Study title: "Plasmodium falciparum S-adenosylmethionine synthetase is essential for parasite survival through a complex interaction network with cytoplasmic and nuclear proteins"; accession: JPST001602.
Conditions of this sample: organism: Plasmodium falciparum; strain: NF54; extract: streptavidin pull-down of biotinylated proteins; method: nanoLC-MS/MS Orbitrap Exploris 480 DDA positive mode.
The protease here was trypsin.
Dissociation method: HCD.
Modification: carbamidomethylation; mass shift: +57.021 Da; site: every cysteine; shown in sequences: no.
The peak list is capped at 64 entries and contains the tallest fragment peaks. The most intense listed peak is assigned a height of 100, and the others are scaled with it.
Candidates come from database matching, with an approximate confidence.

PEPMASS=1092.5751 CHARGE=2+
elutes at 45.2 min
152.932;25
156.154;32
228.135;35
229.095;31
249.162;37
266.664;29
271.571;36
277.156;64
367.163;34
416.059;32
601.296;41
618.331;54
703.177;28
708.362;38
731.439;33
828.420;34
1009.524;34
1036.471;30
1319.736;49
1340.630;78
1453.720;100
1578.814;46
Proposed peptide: IYLNNIIGNFSNLSMITEK (strong, 90%)
Modified residues: none | Elemental formula: C98H158N24O30S | Precursor mass error: +2.7 ppm
Peak assignments: int. LN (228.14); int. NN (229.10); a2 (249.16); b2 (277.16); b5-NH3 (601.30); b5 (618.33); y6 (708.36); y12 (1340.63); y13 (1453.72)